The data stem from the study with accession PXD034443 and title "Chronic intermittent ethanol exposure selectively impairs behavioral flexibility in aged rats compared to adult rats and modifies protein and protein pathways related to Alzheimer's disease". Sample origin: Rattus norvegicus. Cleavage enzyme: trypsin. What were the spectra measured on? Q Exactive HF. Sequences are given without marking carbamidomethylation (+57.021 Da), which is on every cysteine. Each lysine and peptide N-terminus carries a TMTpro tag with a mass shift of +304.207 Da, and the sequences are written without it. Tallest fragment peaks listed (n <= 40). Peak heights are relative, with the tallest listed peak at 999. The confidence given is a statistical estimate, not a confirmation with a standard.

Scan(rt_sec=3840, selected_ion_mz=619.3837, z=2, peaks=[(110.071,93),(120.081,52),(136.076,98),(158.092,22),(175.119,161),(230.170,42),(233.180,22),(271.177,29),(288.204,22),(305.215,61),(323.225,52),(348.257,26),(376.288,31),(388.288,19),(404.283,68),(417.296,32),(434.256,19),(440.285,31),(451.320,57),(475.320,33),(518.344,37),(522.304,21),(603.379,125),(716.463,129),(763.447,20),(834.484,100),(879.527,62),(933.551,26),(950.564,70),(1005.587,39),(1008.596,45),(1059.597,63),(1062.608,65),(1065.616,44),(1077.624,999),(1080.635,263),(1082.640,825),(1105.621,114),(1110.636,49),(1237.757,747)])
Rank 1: VAQIYAIR, 99%
Mods: only the fixed ones; Calculated monoisotopic mass: 1236.7515 Da; Mass error: +1.1 ppm; Bonds covered: 7 of 7; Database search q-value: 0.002; Neutral mass: 1236.753 Da; Specificity: one end was not made by the enzyme; Order not shown by the fragments: none
Annotation: 136.076 (imm Y); 158.092 (y1-NH3); 175.119 (y1); 271.177 (y2-NH3); 288.204 (y2); 305.215 (cleaved tag); 376.288 (a1); 404.283 (b1); 475.320 (b2); 522.304 (y4); 603.379 (b3); 716.463 (b4); 763.447 (y6); 834.484 (y7); 879.527 (b5); 950.564 (b6); 1237.757 (precursor)